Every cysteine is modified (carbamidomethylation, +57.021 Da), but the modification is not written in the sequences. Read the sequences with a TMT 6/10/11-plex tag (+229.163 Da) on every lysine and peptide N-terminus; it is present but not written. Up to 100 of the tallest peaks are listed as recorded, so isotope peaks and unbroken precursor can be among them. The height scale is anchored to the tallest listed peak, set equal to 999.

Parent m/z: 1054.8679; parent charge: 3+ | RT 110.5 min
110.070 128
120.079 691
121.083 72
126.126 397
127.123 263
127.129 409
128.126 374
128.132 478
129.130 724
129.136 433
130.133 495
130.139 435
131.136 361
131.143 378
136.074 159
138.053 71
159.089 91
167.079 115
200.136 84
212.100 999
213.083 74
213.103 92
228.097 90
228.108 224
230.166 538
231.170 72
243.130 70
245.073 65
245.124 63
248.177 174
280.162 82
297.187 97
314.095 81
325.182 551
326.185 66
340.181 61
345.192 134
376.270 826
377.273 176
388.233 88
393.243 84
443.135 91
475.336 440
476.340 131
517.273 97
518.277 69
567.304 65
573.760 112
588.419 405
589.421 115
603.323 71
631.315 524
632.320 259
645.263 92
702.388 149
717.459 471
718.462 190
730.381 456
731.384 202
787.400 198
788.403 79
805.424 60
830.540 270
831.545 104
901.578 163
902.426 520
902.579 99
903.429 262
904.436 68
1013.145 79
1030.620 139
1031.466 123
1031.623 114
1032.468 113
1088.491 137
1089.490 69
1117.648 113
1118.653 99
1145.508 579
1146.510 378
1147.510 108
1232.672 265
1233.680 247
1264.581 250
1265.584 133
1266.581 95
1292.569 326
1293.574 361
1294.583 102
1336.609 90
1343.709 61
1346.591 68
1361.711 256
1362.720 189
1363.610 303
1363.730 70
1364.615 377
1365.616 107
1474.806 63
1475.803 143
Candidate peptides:
- DATNVGDEGGFAPNILEN(deam)SEALELVK selected as M+1, 90%
Theoretical neutral mass: 3160.6181 Da | Bonds covered: 22 of 25 | Neutral mass: 3161.582 Da (M+1 peak) | Order taken from the database: A2-T3, P13-I15
Matched peaks:
mz,ion
376.27,y1
475.34,y2
588.42,y3
717.46,y4
830.54,y5
901.58,y6
1030.62,y7
1117.65,y8
1232.67,y9
1361.71,y10
1474.81,y11
345.19,b1
517.27,b3
631.32,b4
730.38,b5
787.40,b6
902.43,b7
1031.47,b8
1088.49,b9
1145.51,b10
1292.57,b11
1363.61,b12
1343.71,y10-H2O
1346.59,b12-NH3
388.23,a2
603.32,a4
702.39,a5
1264.58,a11
212.10,internal PN
243.13,internal LE
245.07,internal DE
325.18,internal PNI
567.30,internal PNILE
120.08,imm. F
230.17,intact tag
126.13,reporter
127.12,reporter
127.13,reporter
128.13,reporter
128.13,reporter
129.13,reporter
129.14,reporter
130.13,reporter
130.14,reporter
131.14,reporter
131.14,reporter
121.08,imm. F 13C
213.10,internal PN 13C
231.17,intact tag 13C
326.19,internal PNI 13C
377.27,y1 13C
476.34,y2 13C
518.28,b3 13C
589.42,y3 13C
632.32,b4 13C
718.46,y4 13C
731.38,b5 13C
788.40,b6 13C
831.55,y5 13C
902.58,y6 13C
903.43,b7 13C
904.44,b7 13C2
1031.62,y7 13C
1032.47,b8 13C
1089.49,b9 13C
1118.65,y8 13C
1146.51,b10 13C
1147.51,b10 13C2
1233.68,y9 13C
1265.58,a11 13C
1266.58,a11 13C2
1293.57,b11 13C
1294.58,b11 13C2
1362.72,y10 13C
1363.73,y10 13C2
1364.62,b12 13C
1365.62,b12 13C2
1475.80,y11 13C

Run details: The sample was sourced from Mus musculus. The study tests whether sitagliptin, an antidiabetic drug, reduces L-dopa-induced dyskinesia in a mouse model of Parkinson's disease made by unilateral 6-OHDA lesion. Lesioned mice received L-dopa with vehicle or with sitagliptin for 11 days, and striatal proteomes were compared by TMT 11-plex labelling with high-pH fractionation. The sample: run type: fraction series; material: striatum; mixed conditions: vehicle + L-dopa and sitagliptin + L-dopa; fraction: fraction 09. The enzyme used for digestion was trypsin. How were the spectra acquired? On Orbitrap Exploris 240, using HCD.